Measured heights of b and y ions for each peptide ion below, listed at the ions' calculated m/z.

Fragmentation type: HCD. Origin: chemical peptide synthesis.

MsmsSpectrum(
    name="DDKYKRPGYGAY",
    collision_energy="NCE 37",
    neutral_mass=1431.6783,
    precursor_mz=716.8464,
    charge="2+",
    mz_array=[182.0812, 231.0612, 253.1183, 310.1397, 359.1561, 392.1928, 403.7114, 456.2403, 473.2031, 480.7485, 522.2195, 537.7720, 562.2802, 590.7909, 601.8195, 626.3094, 627.2773, 650.3144, 659.3329, 783.3784, 806.4155, 903.4683, 911.4734, 960.4897, 1074.5367, 1123.5531, 1180.5746, 1202.6317, 1251.6117],
    intensity_array=[54, 6, 15, 3, 10, 3, 1, 1, 2, 1, 25, 4, 4, 6, 26, 9, 36, 5, 18, 48, 15, 1, 100, 2, 93, 2, 3, 5, 2],
    label=["y(1)", "b(2)", "y(2)", "y(3)", "b(3)", "y(7)++", "b(6)++", "y(8)++", "y(4)", "b(8)++", "b(4)", "y(9)++", "b(9)++", "b(10)++", "y(10)++", "b(11)++", "y(6)", "b(5)", "y(11)++", "y(7)", "b(6)", "b(7)", "y(8)", "b(8)", "y(9)", "b(9)", "b(10)", "y(10)", "b(11)"]
)

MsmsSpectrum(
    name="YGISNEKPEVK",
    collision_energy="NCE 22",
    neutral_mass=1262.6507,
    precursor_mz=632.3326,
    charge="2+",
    mz_array=[147.1128, 221.0921, 246.1812, 334.1761, 375.2238, 421.2082, 465.7482, 472.2766, 522.2902, 535.2511, 550.8010, 559.2798, 600.3715, 664.2937, 729.4141, 792.3887, 843.4570, 889.4414, 930.4891, 1018.4840, 1043.5731, 1100.5946, 1117.5524],
    intensity_array=[34, 21, 100, 24, 2, 11, 44, 64, 50, 6, 50, 5, 35, 17, 18, 32, 30, 3, 72, 81, 4, 6, 36],
    label=["y(1)", "b(2)", "y(2)", "b(3)", "y(3)", "b(4)", "y(8)++", "y(4)", "y(9)++", "b(5)", "y(10)++", "b(10)++", "y(5)", "b(6)", "y(6)", "b(7)", "y(7)", "b(8)", "y(8)", "b(9)", "y(9)", "y(10)", "b(10)"]
)

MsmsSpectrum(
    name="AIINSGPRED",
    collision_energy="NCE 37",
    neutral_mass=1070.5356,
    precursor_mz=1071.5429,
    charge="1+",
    mz_array=[185.1284, 298.2125, 499.2875, 516.2413, 573.2627, 660.2947, 774.3376, 809.4628],
    intensity_array=[100, 35, 22, 34, 41, 30, 29, 32],
    label=["b(2)", "b(3)", "b(5)", "y(4)", "y(5)", "y(6)", "y(7)", "b(8)"]
)